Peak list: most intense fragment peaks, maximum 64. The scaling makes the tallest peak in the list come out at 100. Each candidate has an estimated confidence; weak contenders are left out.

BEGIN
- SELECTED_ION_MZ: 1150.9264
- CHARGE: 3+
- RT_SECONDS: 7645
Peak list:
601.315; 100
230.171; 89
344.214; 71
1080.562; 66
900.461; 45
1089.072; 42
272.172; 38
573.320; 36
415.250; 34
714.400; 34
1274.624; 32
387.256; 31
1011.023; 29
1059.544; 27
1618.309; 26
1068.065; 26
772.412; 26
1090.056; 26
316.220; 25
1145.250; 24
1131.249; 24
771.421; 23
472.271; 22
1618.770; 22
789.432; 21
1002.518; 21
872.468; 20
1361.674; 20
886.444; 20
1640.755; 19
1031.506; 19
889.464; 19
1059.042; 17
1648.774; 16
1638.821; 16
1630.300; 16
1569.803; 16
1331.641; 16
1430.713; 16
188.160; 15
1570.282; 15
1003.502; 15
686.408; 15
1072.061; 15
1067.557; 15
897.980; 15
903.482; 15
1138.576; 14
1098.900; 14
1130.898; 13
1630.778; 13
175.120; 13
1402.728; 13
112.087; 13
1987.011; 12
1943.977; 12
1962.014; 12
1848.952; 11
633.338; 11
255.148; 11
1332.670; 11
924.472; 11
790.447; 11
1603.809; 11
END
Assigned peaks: {"y1": 175.120, "y2": 272.172, "y6": 789.432, "y7": 903.482, "y15^2+": 897.980, "y17^2+": 1011.023, "y19^2+": 1089.072, "b10": 1274.624, "b11": 1331.641, "b12": 1430.713, "b28^2+": 1638.821, "y2-17": 255.148, "y6-18": 771.421, "y6-17": 772.412, "y7-17": 886.444, "y15-17^2+": 889.464, "y17-17^2+": 1002.518, "y19-17^2+": 1080.562, "b28-17^2+": 1630.300, "a12": 1402.728, "precursor-17^3+": 1145.250, "immonium R-17": 112.087, "intact tag": 230.171}
Hits:
* NAGEIGEMK(tmt)DGVPEGTQLQAHRNPTYRPR | highly likely, 90%
Chemical formula: C143[13C]4H237N46[15N]O47S
Calculated mass: 3449.7425 Da
Cleavages seen: 8 of 28
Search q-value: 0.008
Neutral mass: 3449.757 Da

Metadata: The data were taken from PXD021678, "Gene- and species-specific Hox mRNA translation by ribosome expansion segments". Sample from Mus musculus. Experimental condition: strain: C3H/10T1/2; material: cell lysate; extract: 4xS1m aptamer RNA pulldown, RNase A eluate. Protease: trypsin. Instrument: LTQ Orbitrap Elite, HCD.